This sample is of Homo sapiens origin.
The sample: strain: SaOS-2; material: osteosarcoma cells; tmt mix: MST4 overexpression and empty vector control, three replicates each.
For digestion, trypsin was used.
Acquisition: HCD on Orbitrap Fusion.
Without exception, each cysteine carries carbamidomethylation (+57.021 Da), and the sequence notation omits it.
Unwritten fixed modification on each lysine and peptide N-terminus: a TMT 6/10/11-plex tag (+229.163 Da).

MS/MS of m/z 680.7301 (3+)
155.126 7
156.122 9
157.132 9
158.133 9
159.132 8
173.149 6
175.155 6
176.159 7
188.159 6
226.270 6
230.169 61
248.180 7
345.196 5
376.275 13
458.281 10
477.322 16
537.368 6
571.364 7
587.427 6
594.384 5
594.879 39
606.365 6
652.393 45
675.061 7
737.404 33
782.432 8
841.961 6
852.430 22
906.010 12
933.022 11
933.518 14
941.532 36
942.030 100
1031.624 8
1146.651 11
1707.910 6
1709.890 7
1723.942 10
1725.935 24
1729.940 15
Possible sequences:
1. KKEDDMETK [0.99]
Precursor mass error: -2.9 ppm | Cleavages seen: 7 of 8 | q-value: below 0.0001 | Organism: Homo sapiens | Residues the ladder does not order: K2-E3
Ion assignments:
230.169: cleaved tag
376.275: y1
477.322: y2
537.368: b3 2+
587.427: b1
594.879: b4 2+
606.365: y3
652.393: b5 2+
675.061: precursor-NH3 3+
737.404: y4
782.432: b7 2+
852.430: y5